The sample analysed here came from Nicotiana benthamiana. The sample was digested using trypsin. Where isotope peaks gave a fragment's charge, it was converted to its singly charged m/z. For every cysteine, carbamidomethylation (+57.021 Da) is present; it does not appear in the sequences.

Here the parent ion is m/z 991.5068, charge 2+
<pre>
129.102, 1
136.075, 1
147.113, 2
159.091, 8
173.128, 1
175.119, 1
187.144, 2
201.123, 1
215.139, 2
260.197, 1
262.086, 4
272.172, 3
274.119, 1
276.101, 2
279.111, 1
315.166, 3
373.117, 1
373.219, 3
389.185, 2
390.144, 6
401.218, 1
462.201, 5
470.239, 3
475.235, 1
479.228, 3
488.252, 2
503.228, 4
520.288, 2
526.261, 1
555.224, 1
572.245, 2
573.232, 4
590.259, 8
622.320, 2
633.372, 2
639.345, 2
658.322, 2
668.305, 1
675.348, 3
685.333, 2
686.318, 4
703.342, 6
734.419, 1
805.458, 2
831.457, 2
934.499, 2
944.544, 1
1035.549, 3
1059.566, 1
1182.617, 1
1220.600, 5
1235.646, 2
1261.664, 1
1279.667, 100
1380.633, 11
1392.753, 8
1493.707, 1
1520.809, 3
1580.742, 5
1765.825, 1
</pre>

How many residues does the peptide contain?
Residue count: 17.

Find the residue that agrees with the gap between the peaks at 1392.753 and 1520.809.
The interval measures 128.056 and matches glutamine (Q), residue mass 128.059.

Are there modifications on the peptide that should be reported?
Reportable modification: yes; oxidation on M4.

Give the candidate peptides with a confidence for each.
SLNM[+15.9949]QIPFTEATLFTPR
How sure: high, 99%

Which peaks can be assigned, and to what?
173.128: a2+, 175.119: y1+, 187.144: int. TL-CO, 201.123: b2+, 215.139: int. TL, 262.086: int. NM[+15.9949], 272.172: y2+, 276.101: int. M[+15.9949]Q, 315.166: b3+, 373.219: y3+, 389.185: int. M[+15.9949]QI, 390.144: int. NM[+15.9949]Q, 462.201: b4+, 503.228: int. LNM[+15.9949]Q, 520.288: y4+, 526.261: b5-CH4SO+, 572.245: b5-H2O+, 573.232: b5-NH3+, 590.259: b5+, 633.372: y5+, 639.345: b6-CH4SO+, 675.348: a6+, 685.333: b6-H2O+, 686.318: b6-NH3+, 703.342: b6+, 734.419: y6+, 805.458: y7+, 934.499: y8+, 1035.549: y9+, 1182.617: y10+, 1261.664: y11-H2O+, 1279.667: y11+, 1392.753: y12+, 1520.809: y13+

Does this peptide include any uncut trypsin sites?
No missed cleavages.

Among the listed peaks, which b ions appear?
b2, b3, b4, b5 and b6.

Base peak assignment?
m/z 1279.667 is labelled y11+, which refers to the last 11 residues (PFTEATLFTPR), charge 1+.

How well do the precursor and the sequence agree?
The error is +0.6 ppm, given a calculated m/z of 991.5062.